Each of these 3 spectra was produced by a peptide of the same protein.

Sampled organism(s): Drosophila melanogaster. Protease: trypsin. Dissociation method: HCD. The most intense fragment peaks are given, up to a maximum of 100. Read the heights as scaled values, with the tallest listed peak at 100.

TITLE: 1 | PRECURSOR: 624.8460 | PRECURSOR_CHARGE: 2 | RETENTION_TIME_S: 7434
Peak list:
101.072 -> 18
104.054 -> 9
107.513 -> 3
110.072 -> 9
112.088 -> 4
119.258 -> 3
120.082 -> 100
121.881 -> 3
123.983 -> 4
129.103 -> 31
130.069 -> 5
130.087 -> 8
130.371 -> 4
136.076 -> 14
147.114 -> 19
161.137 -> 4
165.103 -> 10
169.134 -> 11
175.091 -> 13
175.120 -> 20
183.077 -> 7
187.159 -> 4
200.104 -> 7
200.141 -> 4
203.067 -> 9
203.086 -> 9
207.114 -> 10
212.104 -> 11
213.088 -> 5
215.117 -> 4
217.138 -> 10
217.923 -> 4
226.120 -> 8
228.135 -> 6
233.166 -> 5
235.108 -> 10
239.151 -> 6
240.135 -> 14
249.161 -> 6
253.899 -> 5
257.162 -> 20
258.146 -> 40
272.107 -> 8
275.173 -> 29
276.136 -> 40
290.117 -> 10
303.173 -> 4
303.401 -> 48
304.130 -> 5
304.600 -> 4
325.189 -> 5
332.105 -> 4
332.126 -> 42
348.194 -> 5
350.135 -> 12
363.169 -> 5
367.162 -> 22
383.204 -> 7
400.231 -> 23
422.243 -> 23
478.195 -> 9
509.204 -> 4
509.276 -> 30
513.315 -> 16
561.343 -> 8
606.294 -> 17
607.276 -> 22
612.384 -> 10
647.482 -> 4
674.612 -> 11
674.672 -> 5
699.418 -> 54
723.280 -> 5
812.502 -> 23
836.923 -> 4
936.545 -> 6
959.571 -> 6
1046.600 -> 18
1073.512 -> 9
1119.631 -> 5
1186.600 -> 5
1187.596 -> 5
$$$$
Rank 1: MASFLSVLPQR
How sure: 99%
Fragment annotation:
120.082  F immonium
699.418  y6
400.231  y3
812.502  y7
175.120  y1
101.072  Q immonium
1046.600  y9
513.315  y4
175.091  a2
612.384  y5
290.117  b3
203.086  b2
104.054  M immonium
272.107  b3-H2O
383.204  y3-NH3
959.571  y8
348.194  SFL internal
112.088  R-NH3 immonium

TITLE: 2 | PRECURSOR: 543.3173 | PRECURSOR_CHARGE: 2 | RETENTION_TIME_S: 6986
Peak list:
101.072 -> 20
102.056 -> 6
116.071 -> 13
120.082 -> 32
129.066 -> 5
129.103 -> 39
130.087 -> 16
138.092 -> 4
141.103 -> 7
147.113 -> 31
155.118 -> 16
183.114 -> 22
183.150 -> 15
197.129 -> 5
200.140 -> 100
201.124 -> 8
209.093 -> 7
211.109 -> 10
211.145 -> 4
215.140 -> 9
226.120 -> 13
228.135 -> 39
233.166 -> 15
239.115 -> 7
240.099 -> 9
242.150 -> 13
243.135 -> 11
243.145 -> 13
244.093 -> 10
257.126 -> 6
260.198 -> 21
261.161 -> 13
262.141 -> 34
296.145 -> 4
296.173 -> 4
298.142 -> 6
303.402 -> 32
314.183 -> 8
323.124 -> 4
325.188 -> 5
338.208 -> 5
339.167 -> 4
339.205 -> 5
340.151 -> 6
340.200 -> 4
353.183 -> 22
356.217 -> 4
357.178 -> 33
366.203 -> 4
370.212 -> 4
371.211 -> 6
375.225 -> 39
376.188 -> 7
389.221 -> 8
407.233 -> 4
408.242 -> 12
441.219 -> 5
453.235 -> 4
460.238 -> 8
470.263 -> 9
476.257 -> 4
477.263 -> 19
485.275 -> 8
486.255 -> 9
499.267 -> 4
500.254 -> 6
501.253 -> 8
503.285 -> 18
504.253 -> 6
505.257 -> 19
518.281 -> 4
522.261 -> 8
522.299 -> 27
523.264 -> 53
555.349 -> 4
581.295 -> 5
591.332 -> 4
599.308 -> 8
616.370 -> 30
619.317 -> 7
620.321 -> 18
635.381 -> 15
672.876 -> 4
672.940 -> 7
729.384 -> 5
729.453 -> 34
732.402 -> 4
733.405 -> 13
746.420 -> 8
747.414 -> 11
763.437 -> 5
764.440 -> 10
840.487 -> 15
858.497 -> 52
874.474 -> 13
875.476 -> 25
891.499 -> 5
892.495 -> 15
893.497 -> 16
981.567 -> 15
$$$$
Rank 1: NLELLQDLK
How sure: 99%
Fragment annotation:
200.140  a2
858.497  y7
228.135  b2
375.225  y3
129.103  y1-H2O
729.453  y6
357.178  b3
147.113  y1
616.370  y5
260.198  y2
101.072  Q immonium
503.285  y4
130.087  y1-NH3
840.487  y7-H2O
211.109  b2-NH3
486.255  y4-NH3
470.263  b4
485.275  y4-H2O
102.056  E immonium
340.151  b3-NH3
338.208  LEL-H2O internal
356.217  LEL internal
453.235  b4-NH3
339.167  b3-H2O

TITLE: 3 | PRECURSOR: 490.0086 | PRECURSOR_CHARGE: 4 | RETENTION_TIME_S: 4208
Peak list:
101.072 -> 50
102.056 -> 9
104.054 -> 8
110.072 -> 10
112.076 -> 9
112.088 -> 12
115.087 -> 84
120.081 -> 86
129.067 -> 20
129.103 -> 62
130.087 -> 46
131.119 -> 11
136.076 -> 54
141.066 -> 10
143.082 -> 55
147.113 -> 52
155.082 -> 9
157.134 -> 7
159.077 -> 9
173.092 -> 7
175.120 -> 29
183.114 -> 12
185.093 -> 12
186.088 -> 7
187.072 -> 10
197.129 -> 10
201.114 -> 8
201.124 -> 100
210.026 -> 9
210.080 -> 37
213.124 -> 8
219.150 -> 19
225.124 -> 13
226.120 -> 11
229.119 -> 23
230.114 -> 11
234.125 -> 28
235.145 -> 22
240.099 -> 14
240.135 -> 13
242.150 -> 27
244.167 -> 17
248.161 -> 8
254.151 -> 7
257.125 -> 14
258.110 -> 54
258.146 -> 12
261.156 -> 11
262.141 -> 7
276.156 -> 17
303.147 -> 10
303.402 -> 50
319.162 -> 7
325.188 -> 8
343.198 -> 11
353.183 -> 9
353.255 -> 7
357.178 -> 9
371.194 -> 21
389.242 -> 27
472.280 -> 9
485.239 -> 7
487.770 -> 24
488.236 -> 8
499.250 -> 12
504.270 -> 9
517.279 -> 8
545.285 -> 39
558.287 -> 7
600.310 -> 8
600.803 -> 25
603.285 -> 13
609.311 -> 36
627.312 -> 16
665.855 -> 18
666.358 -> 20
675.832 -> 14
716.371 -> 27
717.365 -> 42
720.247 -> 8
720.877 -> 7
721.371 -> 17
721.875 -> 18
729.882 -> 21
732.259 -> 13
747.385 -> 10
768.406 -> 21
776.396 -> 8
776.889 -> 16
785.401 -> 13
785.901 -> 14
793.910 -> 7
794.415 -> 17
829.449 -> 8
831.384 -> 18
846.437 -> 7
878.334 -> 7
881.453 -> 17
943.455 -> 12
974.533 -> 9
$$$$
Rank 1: AADLQQLQN[Deamidated]GRKEDLEK
How sure: 99%
Fragment annotation:
115.087  a2
129.103  y1-H2O
143.082  b2
258.110  b3
147.113  y1
101.072  Q immonium
130.087  y1-NH3
545.285  y9²⁺
609.311  y10²⁺
389.242  y3
600.803  y10-NH3²⁺
487.770  y8²⁺
371.194  b4
729.882  y12²⁺
666.358  y11²⁺ iso1
721.875  y12-NH3²⁺ iso1
665.855  y11²⁺
276.156  y2
721.371  y12-NH3²⁺
627.312  b6
240.099  b3-H2O
785.901  y13-NH3²⁺ iso1
785.401  y13-NH3²⁺
258.146  y2-H2O
112.088  R-NH3 immonium
499.250  b5
230.114  a3
343.198  a4
974.533  y8
353.183  b4-H2O
504.270  y4
357.178  DLQ internal
102.056  E immonium
600.310  y10-H2O²⁺
793.910  y13²⁺
485.239  DLQQ internal
720.877  y12-H2O²⁺

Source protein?
Enoyl-CoA delta isomerase 1, mitochondrial (Dmel\CG4598, Q9VL68).

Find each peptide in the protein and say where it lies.
NLELLQDLK (50-58), MASFLSVLPQR (166-176), AADLQQLQNGRKEDLEK (237-253).

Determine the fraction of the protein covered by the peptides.
Sequence coverage is 13% (37 of 281 residues).